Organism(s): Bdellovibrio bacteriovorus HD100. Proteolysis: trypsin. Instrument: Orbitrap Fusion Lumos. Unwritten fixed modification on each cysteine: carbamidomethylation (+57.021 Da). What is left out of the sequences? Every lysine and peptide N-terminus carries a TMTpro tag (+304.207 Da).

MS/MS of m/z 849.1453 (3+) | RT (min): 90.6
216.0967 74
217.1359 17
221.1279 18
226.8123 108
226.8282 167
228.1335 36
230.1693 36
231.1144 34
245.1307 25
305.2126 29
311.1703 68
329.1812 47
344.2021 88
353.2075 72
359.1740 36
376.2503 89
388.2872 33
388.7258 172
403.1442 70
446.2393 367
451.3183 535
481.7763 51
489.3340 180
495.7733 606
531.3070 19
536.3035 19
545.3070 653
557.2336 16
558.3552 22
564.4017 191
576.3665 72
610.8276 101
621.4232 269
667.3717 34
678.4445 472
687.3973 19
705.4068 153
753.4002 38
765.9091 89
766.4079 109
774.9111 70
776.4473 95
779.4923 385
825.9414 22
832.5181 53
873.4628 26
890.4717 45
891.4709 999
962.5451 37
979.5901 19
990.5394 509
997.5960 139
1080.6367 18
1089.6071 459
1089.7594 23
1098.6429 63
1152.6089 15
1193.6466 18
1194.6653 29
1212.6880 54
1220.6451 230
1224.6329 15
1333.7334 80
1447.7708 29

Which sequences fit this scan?
AISEADVVMLNTFATGGLK
Probability correct: 0.99
Alternative assignments: none found

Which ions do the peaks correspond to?
m/z 451.3183: y1
m/z 564.4017: y2
m/z 621.4232: y3
m/z 678.4445: y4
m/z 779.4923: y5
m/z 997.5960: y7
m/z 1098.6429: y8
m/z 1212.6880: y9
m/z 376.2503: b1
m/z 489.3340: b2
m/z 576.3665: b3
m/z 705.4068: b4
m/z 776.4473: b5
m/z 891.4709: b6
m/z 990.5394: b7
m/z 1089.6071: b8
m/z 1220.6451: b9
m/z 1333.7334: b10
m/z 1447.7708: b11
m/z 832.5181: y6-H2O
m/z 979.5901: y7-H2O
m/z 1080.6367: y8-H2O
m/z 1194.6653: y9-H2O
m/z 558.3552: b3-H2O
m/z 687.3973: b4-H2O
m/z 873.4628: b6-H2O
m/z 962.5451: a7
m/z 216.0967: internal NT
m/z 217.1359: internal ML-CO
m/z 228.1335: internal LN
m/z 231.1144: internal VM
m/z 245.1307: internal ML
m/z 311.1703: internal LNT-H2O
m/z 329.1812: internal LNT
m/z 359.1740: internal MLN
m/z 403.1442: internal SEAD
m/z 305.2126: whole tag